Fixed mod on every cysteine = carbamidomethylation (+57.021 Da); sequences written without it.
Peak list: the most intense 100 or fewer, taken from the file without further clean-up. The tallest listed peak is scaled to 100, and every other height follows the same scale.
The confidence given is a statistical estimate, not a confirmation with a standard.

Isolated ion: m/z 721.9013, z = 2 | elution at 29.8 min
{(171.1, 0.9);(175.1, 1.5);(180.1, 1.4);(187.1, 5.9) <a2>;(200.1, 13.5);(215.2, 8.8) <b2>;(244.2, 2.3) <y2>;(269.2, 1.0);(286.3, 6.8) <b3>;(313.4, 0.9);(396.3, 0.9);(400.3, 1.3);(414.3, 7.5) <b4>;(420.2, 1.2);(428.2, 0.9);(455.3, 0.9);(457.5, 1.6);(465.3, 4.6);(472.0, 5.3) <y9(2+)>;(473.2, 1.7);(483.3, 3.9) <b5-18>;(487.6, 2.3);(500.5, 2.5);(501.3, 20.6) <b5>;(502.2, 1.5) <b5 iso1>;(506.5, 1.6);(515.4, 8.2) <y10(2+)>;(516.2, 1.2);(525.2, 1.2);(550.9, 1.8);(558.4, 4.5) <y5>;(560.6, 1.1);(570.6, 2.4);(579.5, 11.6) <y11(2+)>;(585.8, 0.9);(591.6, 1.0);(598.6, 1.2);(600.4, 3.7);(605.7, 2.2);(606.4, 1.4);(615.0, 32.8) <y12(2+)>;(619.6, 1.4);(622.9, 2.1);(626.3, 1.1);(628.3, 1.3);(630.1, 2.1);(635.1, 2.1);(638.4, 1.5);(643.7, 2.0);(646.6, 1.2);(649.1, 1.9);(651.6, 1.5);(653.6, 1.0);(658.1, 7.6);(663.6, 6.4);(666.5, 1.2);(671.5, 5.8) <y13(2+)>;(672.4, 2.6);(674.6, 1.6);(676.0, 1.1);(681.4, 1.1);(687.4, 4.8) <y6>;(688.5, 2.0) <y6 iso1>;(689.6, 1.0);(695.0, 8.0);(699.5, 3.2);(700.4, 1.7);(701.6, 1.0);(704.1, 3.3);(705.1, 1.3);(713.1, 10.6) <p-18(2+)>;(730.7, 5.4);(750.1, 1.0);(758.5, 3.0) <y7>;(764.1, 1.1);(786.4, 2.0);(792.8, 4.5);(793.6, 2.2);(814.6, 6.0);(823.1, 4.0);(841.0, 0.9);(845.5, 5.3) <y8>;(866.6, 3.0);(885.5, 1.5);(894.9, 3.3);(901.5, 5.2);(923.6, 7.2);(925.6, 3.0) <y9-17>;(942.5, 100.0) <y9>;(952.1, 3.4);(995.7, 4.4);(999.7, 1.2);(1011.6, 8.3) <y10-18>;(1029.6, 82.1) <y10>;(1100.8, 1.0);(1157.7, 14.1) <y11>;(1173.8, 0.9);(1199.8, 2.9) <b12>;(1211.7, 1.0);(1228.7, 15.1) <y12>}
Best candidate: TLAKSPSAEASRPK - confident
Monoisotopic mass: 1441.7889 Da
Precursor mass error: -0.6 ppm
Share of listed intensity explained: 68%
From protein: Microtubule-associated protein (LOC110082539, A0ABM5GME4)
Precursor neutral mass: 1441.788 Da
Stretches of unproven order: A10-R12, P13-K14

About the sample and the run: This one is from Pogona vitticeps. Peptides were generated by digestion with trypsin. Measurements were performed with Orbitrap Fusion Lumos as the instrument. Fragment m/z values are accurate only to about 0.5.